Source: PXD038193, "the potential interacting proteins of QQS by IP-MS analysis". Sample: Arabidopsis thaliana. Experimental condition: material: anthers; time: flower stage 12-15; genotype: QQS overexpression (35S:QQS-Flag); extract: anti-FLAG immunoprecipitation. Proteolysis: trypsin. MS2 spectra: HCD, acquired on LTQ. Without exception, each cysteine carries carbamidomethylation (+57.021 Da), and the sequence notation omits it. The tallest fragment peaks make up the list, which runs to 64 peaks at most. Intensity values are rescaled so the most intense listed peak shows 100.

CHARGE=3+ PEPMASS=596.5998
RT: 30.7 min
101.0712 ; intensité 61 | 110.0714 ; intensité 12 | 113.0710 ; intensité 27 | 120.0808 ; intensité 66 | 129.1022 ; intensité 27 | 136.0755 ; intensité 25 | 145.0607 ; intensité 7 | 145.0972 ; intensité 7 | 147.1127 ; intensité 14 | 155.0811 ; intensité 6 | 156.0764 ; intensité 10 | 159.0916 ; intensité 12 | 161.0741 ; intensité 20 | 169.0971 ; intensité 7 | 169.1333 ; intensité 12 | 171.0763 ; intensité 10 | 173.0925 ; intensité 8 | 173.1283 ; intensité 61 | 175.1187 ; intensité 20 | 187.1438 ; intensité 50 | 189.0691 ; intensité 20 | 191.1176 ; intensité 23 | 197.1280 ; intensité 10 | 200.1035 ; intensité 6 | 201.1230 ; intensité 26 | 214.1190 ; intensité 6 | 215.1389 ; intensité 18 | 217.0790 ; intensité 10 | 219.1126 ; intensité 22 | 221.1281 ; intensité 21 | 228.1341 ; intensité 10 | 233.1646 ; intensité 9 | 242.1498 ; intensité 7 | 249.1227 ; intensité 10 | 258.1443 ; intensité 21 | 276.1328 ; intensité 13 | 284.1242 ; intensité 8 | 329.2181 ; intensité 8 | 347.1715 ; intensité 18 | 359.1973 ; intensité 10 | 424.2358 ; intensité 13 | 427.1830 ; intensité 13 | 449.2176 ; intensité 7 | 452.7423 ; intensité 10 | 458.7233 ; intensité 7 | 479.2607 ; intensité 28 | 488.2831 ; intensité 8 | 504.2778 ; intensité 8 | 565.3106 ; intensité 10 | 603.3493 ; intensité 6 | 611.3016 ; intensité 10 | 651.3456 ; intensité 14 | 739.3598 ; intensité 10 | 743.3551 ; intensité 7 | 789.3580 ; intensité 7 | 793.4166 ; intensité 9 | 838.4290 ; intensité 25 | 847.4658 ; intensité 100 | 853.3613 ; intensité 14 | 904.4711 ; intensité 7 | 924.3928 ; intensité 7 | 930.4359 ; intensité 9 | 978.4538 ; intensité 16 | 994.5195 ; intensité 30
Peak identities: y1 +R = 175.12, y3 +PS = 359.20, y7-H2O = 739.36, Imm-Q = 101.07, Imm-H = 110.07, Imm-F = 120.08, Imm-Y = 136.08
Match: FDQFTDYGGGGFHPSR
Estimated confidence: 45%
Alternative assignments: nothing close